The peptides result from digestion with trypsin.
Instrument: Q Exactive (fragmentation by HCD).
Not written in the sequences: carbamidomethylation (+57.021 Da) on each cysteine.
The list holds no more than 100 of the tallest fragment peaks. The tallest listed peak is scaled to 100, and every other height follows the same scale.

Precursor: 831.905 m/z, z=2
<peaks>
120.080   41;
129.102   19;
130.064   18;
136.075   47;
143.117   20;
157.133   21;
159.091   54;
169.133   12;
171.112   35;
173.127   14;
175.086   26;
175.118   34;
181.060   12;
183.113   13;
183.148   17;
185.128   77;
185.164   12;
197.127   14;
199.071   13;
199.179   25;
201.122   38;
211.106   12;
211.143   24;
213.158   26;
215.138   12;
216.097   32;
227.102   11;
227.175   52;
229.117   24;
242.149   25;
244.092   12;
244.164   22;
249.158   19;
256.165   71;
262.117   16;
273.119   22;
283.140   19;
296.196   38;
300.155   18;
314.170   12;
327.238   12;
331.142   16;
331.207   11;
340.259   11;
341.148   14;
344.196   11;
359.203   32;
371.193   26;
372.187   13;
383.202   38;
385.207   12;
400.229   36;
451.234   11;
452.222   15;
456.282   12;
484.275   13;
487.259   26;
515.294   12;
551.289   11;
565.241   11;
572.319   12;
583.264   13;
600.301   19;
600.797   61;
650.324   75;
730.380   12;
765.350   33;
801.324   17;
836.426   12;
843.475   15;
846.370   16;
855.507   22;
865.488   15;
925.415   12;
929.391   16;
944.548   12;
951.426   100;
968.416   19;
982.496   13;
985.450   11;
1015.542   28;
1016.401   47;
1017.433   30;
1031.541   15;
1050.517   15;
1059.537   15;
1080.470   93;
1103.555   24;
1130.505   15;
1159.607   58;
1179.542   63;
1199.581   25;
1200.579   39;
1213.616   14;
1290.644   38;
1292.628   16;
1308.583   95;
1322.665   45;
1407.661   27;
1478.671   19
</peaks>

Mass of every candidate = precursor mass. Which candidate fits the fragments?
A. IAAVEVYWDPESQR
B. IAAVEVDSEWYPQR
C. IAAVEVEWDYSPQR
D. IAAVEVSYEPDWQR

Option: C; peptide: IAAVEVEWDYSPQR. Matches among the b and y ions: 9 for A, 10 for B, 13 for C and 10 for D.

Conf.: 90%
Ion assignments:
immonium Y	136.08
a2	157.13
immonium W	159.09
y1	175.12
b2	185.13
int(AAV)	242.15
b3	256.17
int(AVE)	300.16
int(AAVE)	371.19
y3-NH3	383.20
y3	400.23
a5	456.28
b5	484.28
y4	487.26
y5	650.32
y6	765.35
y7	951.43
y8	1080.47
y9	1179.54
y10	1308.58
y11	1407.66